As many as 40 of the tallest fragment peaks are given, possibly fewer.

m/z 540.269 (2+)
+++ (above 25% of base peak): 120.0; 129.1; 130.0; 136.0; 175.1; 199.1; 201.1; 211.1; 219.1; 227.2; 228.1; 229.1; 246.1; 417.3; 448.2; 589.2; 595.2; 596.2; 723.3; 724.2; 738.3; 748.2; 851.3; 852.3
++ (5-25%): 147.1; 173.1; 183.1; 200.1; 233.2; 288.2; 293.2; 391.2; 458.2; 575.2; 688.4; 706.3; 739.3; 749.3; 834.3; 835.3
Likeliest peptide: (+42.01)-SVQQFC(+57.02)LR (very high, 99%)
PTMs: acetylation on the N-terminus and carbamidomethylation on C6
Backbone bonds with an ion: 6 of 7
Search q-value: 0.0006
Measured neutral mass: 1078.523 Da
Peak annotations: immonium F = 120.0; y(5) = 723.3; y(6) = 851.3; y(4) = 595.2; b(2)-H2O = 211.1; y(1) = 175.1; y(6) M+1 = 852.3; y(3) = 448.2; a(2) = 201.1; y(5) M+1 = 724.2; y(4) M+1 = 596.2; y(5)-NH3 = 706.3; y(6)-NH3 = 834.3; y(2) = 288.2

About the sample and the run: The study covers Drosophila melanogaster and Homo sapiens. Proteolysis: trypsin. Instrument for these spectra: Orbitrap Fusion. The fragment scans are low resolution (about ±0.5 m/z).